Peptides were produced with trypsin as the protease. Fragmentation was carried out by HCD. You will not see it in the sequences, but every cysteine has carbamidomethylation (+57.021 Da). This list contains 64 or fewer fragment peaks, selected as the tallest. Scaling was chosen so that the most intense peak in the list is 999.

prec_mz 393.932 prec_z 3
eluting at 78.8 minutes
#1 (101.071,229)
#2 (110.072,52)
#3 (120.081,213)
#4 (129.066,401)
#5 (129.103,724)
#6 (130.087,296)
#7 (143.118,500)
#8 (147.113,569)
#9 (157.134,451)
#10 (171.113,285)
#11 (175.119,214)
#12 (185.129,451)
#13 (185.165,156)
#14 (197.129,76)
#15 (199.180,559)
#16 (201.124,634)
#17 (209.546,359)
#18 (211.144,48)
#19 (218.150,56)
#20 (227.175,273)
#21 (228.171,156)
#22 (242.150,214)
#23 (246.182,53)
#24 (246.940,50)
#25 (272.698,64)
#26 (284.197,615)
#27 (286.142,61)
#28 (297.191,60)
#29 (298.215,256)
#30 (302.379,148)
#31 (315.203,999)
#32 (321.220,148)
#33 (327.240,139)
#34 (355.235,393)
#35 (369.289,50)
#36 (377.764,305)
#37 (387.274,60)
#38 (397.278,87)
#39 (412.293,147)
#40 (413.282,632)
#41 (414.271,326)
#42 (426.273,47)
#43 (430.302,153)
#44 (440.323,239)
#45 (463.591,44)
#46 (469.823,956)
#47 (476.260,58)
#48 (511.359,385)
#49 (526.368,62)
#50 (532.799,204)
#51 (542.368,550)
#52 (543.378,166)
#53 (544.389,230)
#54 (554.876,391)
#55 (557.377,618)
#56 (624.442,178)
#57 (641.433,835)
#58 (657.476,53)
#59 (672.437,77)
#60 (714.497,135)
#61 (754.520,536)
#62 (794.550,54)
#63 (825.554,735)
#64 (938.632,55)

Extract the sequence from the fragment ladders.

The precursor has m/z 393.932 and charge 3+, which gives a neutral mass of 1178.774 Da.

With water plus a proton (19.018) as the starting point, the y ladder from the C-terminus reads:
y1 147.113: +128.095 = K
y2 218.150: +71.037 = A
y3 315.203: +97.053 = P
y4 414.271: +99.068 = V
y5 542.368: +128.097 = K
y6 641.433: +99.065 = V
y7 754.520: +113.087 = L/I
y8 825.554: +71.034 = A
y9 938.632: +113.078 = L/I
Intact peptide (MH+) less the final y ion: 241.15 = a gap that could be L/I + Q

b ladder as read from the N-terminus, with a proton (1.007) as the base:
b ion 129.066: +128.059 = a gap that could be Q, or A + G
b ion 242.150: +113.084 = L/I
b ion 355.235: +113.085 = L/I
b ion 426.273: +71.038 = A

From these steps alone: [gap 128.059]LLALVKVPAK. I and L are not distinguished.

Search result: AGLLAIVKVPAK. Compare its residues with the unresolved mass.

Gap 128.059 -> AG (128.059)
Total: 1178.775 Da calculated, 1178.774 Da from the precursor.

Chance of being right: 0.99
Interpreted peaks: 101.071: a2; 129.066: b2; 129.103: y1-H2O; 130.087: y1-NH3; 143.118: int(GL-CO); 147.113: y1; 157.134: int(LA-CO); 171.113: int(GL); 185.129: int(LA); 197.129: int(VP); 199.180: int(LL-CO); 201.124: y2-NH3; 218.150: y2; 227.175: int(LL); 228.171: int(VK); 242.150: b3; 284.197: int(GLL); 297.191: y3-H2O; 298.215: int(LLA); 315.203: y3; 321.220: y6^2; 327.240: a4; 355.235: b4; 377.764: y7^2; 397.278: int(LAIV); 412.293: int(AIVK); 413.282: y8^2; 414.271: y4; 426.273: b5; 440.323: int(IVKV); 469.823: y9^2; 526.368: y10^2; 542.368: y5; 554.876: y11^2; 641.433: y6; 754.520: y7; 825.554: y8; 938.632: y9